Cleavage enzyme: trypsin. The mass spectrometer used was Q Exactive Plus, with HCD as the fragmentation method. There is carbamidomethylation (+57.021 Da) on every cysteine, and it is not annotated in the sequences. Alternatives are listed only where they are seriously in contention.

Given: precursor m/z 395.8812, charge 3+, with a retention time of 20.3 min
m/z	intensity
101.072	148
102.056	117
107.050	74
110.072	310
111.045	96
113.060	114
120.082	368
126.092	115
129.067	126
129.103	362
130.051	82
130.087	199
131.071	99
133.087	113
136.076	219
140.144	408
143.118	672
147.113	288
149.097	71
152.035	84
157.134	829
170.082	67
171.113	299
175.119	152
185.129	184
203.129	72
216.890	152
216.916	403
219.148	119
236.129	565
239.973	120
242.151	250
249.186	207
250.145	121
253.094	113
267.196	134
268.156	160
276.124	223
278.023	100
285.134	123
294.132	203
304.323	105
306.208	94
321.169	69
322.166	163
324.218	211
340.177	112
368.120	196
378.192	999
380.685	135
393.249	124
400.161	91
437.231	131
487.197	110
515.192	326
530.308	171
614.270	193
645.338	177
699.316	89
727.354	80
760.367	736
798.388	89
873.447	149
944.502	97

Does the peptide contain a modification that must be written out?
The answer is yes: malonylation on K8.

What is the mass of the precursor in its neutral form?
Taking the proton mass 1.00728 off the m/z and then multiplying by 3 gives 1184.622 Da.

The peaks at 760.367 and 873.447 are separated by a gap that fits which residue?
The step is 113.080; leucine or isoleucine (L/I) has residue mass 113.084 and matches it.

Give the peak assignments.
y1 (147.113); y4 (645.338); y5 (760.367); y5++ (380.685); y6 (873.447); y6++ (437.231); b2 (242.151); y1-H2O (129.103); y1-NH3 (130.087); a1 (101.072); int(DHF) (400.161); immonium H (110.072); immonium F (120.082)

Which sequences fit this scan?
QLALDHFK[Malonyl]K (0.99)

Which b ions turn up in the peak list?
b2.

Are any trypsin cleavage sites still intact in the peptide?
Zero.

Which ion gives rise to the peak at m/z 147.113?
The signal at m/z 147.113 is annotated y1: the last residue (K), charge 1+.